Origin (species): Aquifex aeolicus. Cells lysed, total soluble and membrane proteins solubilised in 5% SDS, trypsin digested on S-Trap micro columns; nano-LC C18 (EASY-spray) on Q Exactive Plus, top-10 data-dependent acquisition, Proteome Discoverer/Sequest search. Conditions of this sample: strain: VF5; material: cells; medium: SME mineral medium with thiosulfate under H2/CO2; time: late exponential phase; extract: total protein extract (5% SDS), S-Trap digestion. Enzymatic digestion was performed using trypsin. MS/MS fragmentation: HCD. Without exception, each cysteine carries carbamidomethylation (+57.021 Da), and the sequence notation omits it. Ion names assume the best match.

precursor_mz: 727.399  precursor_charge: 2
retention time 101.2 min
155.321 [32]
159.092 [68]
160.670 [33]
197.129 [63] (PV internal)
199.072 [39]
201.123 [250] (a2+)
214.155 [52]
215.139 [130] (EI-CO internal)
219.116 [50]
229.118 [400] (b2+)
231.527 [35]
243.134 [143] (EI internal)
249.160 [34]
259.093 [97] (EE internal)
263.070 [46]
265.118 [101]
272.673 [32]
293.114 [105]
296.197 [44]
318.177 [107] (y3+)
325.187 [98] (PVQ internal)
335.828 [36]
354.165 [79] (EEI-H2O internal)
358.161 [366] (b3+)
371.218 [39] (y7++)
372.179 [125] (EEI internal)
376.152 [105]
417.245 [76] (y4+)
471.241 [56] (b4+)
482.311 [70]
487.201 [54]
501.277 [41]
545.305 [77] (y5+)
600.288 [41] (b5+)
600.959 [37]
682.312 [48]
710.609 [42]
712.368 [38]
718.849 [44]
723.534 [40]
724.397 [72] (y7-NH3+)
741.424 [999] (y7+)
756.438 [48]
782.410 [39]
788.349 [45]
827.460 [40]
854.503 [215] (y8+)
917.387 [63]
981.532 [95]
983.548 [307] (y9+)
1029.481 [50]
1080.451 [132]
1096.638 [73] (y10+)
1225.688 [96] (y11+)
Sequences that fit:
1. VEEIEIPVQVNGK: very strong
Chemical formula: C64H108N16O22; Calculated mass: 1452.7824 Da; Explained intensity: 69%; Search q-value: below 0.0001; Precursor neutral mass: 1452.783 Da; Stretches of unproven order: V1-E2, P7-V8, N11-K13